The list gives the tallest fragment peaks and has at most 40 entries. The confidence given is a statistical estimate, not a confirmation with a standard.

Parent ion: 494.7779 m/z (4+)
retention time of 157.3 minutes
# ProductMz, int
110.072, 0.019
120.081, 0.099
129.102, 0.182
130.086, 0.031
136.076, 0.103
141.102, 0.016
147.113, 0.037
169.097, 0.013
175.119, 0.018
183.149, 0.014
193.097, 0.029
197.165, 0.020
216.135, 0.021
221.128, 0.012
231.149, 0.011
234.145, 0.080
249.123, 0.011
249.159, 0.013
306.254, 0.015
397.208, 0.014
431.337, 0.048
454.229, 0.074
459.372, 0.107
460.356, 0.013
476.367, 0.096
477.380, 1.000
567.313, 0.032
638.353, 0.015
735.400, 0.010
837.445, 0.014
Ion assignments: 147.113 y1 | 234.145 y2 | 397.208 y3 | 454.229 y4 | 567.313 y5 | 638.353 y6 | 735.400 y7 | 837.445 b7 | 129.102 y1-18 | 130.086 y1-17 | 216.135 y2-18 | 120.081 immonium F | 136.076 immonium Y
Candidate: KIFTFAEKYLPALGYSK [firm, 99%]
Modifications: none
Chemical formula: C97H146N20O24
Theoretical neutral mass: 1975.0819 Da
Cleavages seen: 8 of 16
Precursor neutral mass: 1975.082 Da
Order not fixed by the main ion series: K1-E7, K8-L10

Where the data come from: Species sampled: Homo sapiens. Experimental condition: strain: HUVEC (primary human umbilical vein endothelial cells); material: endothelial cells; extract: cytoplasmic protein fraction; treatment: untreated control; method: Q Exactive, data-dependent acquisition, label-free. Digestion enzyme: trypsin. Fragmentation used: HCD.